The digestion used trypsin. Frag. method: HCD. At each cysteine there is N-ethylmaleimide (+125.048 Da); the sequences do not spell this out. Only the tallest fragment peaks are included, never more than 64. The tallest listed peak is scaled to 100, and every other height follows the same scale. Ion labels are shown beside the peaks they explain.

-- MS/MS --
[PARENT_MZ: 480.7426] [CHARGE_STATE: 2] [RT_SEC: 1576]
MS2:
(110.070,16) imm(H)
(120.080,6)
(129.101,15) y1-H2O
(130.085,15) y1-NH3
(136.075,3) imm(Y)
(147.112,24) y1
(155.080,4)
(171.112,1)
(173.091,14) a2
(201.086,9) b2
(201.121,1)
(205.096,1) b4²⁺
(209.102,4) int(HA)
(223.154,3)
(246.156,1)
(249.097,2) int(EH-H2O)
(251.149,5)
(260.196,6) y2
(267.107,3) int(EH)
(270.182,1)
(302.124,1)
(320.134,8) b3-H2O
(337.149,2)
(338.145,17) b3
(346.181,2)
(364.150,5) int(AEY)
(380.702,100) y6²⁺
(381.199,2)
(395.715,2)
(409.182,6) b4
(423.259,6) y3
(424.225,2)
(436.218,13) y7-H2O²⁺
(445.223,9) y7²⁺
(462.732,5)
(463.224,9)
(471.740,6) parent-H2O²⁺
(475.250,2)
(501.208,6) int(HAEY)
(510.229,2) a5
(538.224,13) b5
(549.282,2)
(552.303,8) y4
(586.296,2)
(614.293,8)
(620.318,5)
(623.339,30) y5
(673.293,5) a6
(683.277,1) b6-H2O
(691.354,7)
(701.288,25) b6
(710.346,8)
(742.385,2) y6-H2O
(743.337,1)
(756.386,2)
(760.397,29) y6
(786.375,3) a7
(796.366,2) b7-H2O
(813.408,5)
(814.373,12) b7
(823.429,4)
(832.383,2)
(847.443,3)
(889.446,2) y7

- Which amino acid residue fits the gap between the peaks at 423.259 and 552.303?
  A difference of 129.044 is observed; it matches glutamate (E), residue mass 129.043.

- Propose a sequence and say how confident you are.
  * AEHAEYLK, probability 99%

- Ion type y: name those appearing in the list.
  y1, y2, y3, y4, y5, y6 and y7.

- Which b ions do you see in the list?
  b2, b3, b4, b5, b6 and b7.

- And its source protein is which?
  RHTO0S07e02234g1_1 (RHTO0S_07e02234g, A0A061B4P6, Rhodotorula toruloides), residues 234 to 241; it is shared, with other genes numbering 4.

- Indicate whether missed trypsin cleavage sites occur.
  No, none.